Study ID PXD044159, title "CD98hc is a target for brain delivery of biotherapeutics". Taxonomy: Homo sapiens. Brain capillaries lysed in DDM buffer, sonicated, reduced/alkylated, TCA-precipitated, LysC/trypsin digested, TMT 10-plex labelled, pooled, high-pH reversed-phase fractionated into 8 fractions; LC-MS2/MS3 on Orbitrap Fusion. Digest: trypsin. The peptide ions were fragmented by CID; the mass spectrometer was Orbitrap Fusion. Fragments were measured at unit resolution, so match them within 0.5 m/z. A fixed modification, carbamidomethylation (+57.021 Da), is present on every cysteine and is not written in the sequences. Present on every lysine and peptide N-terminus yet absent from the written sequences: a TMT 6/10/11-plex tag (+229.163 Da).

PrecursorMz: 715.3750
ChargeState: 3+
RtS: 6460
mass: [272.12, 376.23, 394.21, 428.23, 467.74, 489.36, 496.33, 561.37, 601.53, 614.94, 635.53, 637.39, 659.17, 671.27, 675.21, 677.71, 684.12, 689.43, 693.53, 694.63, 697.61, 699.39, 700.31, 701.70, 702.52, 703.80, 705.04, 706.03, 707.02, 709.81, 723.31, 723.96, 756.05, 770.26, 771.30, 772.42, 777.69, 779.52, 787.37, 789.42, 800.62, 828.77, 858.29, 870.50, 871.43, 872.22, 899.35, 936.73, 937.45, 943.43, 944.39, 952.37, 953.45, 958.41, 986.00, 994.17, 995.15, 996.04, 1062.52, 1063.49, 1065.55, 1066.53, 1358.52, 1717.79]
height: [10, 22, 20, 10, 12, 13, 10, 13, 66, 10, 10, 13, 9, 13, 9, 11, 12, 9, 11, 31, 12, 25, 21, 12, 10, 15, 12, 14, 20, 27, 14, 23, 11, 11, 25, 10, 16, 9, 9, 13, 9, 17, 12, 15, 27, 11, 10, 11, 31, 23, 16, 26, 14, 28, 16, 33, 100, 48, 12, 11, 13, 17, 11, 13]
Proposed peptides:
1. SLNSASYLYEVMERPR, 99%
Chemical formula: C91[13C]4H151N24[15N]O29S; Species: Homo sapiens; Order taken from the database: S1-L2, N3-S6, V11-E13
Peak labels: 272.12 is y2 +PR, 428.23 is y3 +R, 787.37 is y6 +VME, 394.21 is y6 2+, 858.29 is y14 2+, 789.42 is b6, 952.37 is b7 +Y, 1065.55 is b8 +L, 614.94 is b9 2+ +Y, 937.45 is b14 2+, 986.00 is b15 2+ +P, 899.35 is y7-NH3, 1062.52 is y8-NH3, 953.45 is b7 13C